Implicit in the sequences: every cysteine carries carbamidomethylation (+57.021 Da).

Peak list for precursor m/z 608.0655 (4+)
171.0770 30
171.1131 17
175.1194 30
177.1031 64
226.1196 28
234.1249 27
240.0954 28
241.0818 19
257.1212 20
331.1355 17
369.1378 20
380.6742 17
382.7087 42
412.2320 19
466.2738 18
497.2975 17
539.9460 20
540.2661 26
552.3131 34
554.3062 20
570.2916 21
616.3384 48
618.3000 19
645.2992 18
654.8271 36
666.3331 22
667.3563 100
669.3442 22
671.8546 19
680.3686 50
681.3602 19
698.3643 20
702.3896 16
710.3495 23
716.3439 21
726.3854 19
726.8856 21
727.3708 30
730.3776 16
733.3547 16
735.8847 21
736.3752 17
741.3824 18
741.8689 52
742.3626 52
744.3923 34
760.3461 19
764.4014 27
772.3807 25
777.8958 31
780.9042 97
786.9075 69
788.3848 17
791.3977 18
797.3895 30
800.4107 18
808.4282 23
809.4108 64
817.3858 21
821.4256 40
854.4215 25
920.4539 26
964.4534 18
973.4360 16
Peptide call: GLNSWQQQQQQQQQPRPPPR (confidence 90%)
Mods: none
Chemical formula: C103H161N37O32
Precursor error: +9.1 ppm
Matched intensity: 18%
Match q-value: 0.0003
Taxon: Homo sapiens
Observed mass: 2428.233 Da
Residues the ladder does not order: N3-Q7, Q12-R16
Fragment matches:
175.1194 y1
466.2738 y4
552.3131 y9²⁺
616.3384 y10²⁺
680.3686 y11²⁺
744.3923 y12²⁺
808.4282 y13²⁺
791.3977 y19³⁺
171.1131 b2
671.8546 y11-NH3²⁺
735.8847 y12-NH3²⁺
540.2661 b5-H2O

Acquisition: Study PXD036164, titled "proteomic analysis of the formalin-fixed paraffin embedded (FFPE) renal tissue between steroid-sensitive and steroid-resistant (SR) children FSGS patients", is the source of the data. The specimen is from Homo sapiens. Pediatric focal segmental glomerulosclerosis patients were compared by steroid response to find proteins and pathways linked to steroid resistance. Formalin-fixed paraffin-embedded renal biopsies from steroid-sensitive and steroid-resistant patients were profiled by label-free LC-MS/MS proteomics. The sample: material: kidney biopsy, formalin-fixed paraffin-embedded; clinical group: focal segmental glomerulosclerosis (children). The protease used was trypsin. The instrument was Q Exactive HF, and the fragmentation method was HCD.